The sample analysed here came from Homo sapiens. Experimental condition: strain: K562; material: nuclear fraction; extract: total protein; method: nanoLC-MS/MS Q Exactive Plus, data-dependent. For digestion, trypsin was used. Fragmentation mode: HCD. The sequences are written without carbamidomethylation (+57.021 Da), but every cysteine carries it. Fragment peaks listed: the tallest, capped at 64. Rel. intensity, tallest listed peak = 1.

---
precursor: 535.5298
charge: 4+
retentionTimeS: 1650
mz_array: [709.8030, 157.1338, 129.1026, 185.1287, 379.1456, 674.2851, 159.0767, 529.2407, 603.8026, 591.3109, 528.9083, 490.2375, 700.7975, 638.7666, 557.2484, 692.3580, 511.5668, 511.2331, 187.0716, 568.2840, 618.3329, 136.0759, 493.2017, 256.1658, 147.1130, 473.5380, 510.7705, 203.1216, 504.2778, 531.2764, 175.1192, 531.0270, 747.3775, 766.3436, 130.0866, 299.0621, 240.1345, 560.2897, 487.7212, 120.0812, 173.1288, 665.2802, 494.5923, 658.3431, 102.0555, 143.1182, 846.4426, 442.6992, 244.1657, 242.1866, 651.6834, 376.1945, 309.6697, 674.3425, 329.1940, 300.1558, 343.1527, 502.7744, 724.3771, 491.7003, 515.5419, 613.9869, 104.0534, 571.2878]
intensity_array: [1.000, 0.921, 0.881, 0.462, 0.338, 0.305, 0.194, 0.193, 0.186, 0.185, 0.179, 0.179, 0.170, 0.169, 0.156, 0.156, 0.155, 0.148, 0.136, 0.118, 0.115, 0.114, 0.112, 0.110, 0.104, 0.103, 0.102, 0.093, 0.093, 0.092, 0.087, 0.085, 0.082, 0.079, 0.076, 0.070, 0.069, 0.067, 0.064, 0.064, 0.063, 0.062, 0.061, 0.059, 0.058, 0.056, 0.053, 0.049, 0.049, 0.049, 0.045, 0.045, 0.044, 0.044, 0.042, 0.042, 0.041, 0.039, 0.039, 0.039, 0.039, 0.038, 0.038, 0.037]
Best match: DALKTEFKAN[Deamidated]AEKTSGSNVK [0.99]
Modified residues: deamidation on N10
Elemental formula: C91H151N25O34
Calculated monoisotopic mass: 2138.0855 Da
Explained intensity: 33%
Protein match: ATP synthase F(1) complex subunit epsilon, mitochondrial (ATP5F1E, P56381)
Protein positions: 25-44
Taxon: Homo sapiens
Precursor neutral mass: 2138.090 Da
What each peak is:
102.06,immonium E
120.08,immonium F
129.10,y1-H2O
130.09,y1-NH3
147.11,y1
159.08,a2
187.07,b2
300.16,b3
494.59,y14^3
502.77,b9^2
504.28,y5
510.77,y10^2
531.03,precursor-H2O^4
531.28,precursor-NH3^4
560.29,b10^2
568.28,y11^2
571.29,y16^3
591.31,y6
603.80,y12^2
613.99,y17^3
651.68,y18^3
658.34,b6
674.34,y7-H2O
692.36,y7
724.38,b13^2